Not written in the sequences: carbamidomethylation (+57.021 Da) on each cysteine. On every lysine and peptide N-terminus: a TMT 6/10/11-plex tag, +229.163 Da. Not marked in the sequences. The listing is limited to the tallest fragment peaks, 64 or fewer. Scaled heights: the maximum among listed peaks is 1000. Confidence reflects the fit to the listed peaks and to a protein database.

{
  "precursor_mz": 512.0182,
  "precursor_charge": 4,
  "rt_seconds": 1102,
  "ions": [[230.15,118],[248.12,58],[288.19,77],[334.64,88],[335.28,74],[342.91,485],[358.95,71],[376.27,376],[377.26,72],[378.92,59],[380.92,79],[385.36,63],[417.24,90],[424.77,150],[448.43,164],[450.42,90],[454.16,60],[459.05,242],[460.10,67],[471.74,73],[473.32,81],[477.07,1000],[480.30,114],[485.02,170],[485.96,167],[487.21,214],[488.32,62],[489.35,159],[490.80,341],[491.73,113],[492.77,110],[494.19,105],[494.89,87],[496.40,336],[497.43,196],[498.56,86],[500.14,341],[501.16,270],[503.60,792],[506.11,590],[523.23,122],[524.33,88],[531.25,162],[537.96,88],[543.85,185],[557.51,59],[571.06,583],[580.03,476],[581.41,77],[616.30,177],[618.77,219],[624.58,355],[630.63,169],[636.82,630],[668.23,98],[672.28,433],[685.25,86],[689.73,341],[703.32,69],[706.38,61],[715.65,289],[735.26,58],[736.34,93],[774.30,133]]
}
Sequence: EQESAMDKHNLER
Estimated confidence: 99%
Modifications: only the fixed ones
Chemical formula: C79[13C]8H143N23[15N]2O29S
Theoretical neutral mass: 2044.0413 Da
Mass error: +1.2 ppm
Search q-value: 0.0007
Protein: General transcription factor 3C polypeptide 1 (GTF3C1, Q12789)
Protein positions: 1077-1089
Organism: Homo sapiens
Neutral mass: 2044.044 Da
Stretches of unproven order: E1-Q2, L11-E12
Annotation:
ion	m/z
y6 3+	342.91
y3	417.24
y8 3+	424.77
b2	487.21
b2 M+1	488.32
y4	531.25
y7 2+	571.06
b3	616.30
b12 3+	624.58
y8 2+	636.82
y5	668.23
y9 2+	672.28
b4-H2O	685.25
b8 2+	689.73
b4	703.32
y10-H2O 2+	706.38
y10 2+	715.65
b5	774.30

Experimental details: The sample analysed here came from Homo sapiens. Proteolysis was carried out with trypsin. These are CID spectra acquired on Orbitrap Fusion. Low-resolution MS/MS; allow 0.5 m/z on fragment masses.